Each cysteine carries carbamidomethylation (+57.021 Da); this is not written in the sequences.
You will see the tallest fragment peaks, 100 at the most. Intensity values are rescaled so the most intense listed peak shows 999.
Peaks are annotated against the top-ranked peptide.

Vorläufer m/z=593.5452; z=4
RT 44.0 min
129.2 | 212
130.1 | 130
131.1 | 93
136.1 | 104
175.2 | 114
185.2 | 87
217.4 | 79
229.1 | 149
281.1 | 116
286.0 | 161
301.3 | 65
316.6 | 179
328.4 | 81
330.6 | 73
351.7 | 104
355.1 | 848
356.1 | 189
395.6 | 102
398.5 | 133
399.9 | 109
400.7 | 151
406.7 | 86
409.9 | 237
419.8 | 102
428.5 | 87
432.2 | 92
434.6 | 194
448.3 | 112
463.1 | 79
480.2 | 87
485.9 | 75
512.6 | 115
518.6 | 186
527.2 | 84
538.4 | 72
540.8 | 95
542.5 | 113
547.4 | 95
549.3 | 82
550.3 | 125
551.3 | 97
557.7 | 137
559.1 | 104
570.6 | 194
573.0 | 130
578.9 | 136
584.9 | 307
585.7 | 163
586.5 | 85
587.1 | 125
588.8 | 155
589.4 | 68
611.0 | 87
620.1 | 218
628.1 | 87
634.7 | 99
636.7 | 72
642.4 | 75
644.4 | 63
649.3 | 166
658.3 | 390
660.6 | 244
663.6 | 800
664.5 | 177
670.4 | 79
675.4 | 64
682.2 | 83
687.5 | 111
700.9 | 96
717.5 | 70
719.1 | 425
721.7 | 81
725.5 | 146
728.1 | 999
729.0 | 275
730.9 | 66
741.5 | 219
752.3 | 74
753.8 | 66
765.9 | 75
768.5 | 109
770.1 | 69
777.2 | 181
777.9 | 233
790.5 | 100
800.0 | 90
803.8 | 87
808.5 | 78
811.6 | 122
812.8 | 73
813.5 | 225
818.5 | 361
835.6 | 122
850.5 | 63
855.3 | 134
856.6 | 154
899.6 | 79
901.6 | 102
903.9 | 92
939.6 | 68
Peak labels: 175.2 y1 +R, 448.3 y4 +MAA, 620.1 y11²⁺, 663.6 y12²⁺ +S, 728.1 y13²⁺ +E, 485.9 y13³⁺, 856.6 y16²⁺ +SAV, 547.4 b5, 660.6 b6 +L, 818.5 b8 +SA, 409.9 b8²⁺, 850.5 y8-H2O, 719.1 y13-H2O²⁺, 939.6 y18-H2O²⁺, 899.6 b9-H2O, 589.4 prec-H2O⁴⁺
Candidates: {"FRDGALSAVESVDRPADHMAAR": 0.99}
Elemental formula: C99H159N33O33S; Monoisotopic mass: 2370.1499 Da; Error: +0.8 ppm; Intensity explained: 27%; Bonds covered: 8 of 21; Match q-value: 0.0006; Measured neutral mass: 2370.152 Da; Stretches of unproven order: F1-A5, S7-A8, V12-H18, M19-A21

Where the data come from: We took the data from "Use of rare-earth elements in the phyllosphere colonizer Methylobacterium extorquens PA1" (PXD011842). Organism(s): Methylorubrum extorquens PA1. Sample conditions: strain: PA1; material: bacterial cells; setting: in planta (Arabidopsis thaliana phyllosphere). Peptides were generated by digestion with trypsin. Spectra from Orbitrap Fusion, fragmentation method HCD. Fragment tolerance: 0.5 m/z.